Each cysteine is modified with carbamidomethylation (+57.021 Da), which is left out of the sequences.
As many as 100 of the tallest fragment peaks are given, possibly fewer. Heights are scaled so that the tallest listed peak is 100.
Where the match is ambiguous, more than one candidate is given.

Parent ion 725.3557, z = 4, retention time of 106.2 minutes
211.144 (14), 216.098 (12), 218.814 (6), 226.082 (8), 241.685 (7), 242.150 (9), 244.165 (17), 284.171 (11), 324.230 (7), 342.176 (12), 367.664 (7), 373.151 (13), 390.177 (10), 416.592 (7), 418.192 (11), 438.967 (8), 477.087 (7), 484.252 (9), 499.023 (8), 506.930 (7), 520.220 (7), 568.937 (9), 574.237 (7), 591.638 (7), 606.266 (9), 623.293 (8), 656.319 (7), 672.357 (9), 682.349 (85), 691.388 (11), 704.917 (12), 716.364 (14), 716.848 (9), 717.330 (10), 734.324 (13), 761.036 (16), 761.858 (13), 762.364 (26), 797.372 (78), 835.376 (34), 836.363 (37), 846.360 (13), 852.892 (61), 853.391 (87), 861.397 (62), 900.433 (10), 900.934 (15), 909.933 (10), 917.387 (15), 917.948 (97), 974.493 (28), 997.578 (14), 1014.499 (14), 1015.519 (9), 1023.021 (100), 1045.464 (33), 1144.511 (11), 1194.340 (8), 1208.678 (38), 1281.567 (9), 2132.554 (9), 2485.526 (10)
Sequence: QNFFSQTPILQALQHVQASCDEAHK as its M+1 isotope
Estimated probability: 90%
Chemical formula: C126H193N37O40S
Matched intensity: 70%
Cleavages seen: 12 of 24
Protein: Integrator complex subunit 3 (INTS3, Q68E01)
Observed mass: 2897.394 Da (M+1 peak)
Stretches of unproven order: Q1-F3, F4-T7, L13-Q14, V16-Q17, A18-D21, E22-A23, H24-K25
Peak identities: 211.144: int PI, 216.098: int SQ, 226.082: b2-NH3, 242.150: int LQ, 284.171: y2, 324.230: int PIL, 373.151: b3-NH3, 390.177: b3, 484.252: y4, 520.220: b4-NH3, 606.266: b5-H2O, 682.349: y18 3+, 734.324: b6-H2O, 761.858: y13 2+, 762.364: y13 2+ iso1, 797.372: y14 2+, 835.376: b7-H2O, 836.363: b7-NH3, 852.892: y15-NH3 2+, 853.391: b7, 861.397: y15 2+, 917.387: y8, 917.948: y16 2+, 974.493: y17 2+, 1014.499: y18-NH3 2+, 1023.021: y18 2+, 1144.511: y10, 1281.567: y11

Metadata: Taxon: Homo sapiens. Experimental condition: strain: U2OS; treatment: hydroxyurea; time: 2 h; extract: His10-SUMO-2 conjugate purification (denaturing). Enzymatic digestion was performed using trypsin. Fragment ions were generated by HCD.